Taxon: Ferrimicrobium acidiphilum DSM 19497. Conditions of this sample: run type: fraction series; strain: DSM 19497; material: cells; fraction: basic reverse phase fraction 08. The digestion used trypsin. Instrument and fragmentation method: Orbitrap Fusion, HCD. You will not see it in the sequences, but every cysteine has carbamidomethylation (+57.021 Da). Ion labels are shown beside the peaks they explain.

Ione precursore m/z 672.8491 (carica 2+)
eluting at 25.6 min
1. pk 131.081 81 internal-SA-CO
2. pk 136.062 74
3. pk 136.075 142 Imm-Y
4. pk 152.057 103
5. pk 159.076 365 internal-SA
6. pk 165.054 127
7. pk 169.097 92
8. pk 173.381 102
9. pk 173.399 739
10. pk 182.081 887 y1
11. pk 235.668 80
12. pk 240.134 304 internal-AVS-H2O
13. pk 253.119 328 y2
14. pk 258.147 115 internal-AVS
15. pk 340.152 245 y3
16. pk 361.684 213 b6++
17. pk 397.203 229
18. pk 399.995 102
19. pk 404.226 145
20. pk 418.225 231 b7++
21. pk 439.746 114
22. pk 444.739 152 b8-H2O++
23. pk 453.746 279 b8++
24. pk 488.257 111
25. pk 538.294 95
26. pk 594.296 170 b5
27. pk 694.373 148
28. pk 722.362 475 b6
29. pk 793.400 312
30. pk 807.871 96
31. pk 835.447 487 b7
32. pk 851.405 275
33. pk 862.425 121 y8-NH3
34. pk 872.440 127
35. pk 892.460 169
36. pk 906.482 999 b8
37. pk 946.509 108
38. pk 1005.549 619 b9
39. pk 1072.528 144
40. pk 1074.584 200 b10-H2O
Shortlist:
* LSHQQQLAVSAY 0.99
Formula: C59H93N17O19
Monoisotopic mass: 1343.6834 Da
Precursor error: +0.2 ppm
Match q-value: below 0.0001
Protein's organism: Ferrimicrobium acidiphilum
Cleavage: one end was not made by the enzyme